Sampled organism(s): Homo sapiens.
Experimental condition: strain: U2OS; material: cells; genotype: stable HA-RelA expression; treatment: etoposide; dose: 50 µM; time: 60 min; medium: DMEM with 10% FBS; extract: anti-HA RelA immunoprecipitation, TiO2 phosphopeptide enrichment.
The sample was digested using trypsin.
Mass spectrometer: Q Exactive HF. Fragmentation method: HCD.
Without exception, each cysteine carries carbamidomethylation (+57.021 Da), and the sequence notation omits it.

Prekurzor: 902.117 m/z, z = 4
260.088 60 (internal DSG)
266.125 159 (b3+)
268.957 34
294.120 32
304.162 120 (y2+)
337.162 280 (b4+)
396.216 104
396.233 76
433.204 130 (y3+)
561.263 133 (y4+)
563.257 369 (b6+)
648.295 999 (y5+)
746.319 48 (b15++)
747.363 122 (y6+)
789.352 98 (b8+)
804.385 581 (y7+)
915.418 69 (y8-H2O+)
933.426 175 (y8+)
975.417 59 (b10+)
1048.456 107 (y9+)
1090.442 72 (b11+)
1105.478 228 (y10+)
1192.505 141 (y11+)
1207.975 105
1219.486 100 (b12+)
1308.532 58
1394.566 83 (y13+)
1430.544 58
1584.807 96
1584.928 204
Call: AHGAPEPEGEDEKSGPCSSSSDSDSGDEGVSQEER
Probability correct: 0.99
Runners-up: none in contention
Calculated mass: 3604.4252 Da
Share of listed intensity explained: 84%
Bonds covered: 19 of 34
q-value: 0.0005
Source protein: Isoform 2 of NF-kappa-B inhibitor beta (NFKBIB, Q15653-2)
Residues: 295-329
Species: Homo sapiens
Order taken from the database: A1-G3, P5-E6, P7-E8, G9-E10, K13-G15, P16-D22, S23-D24, E34-R35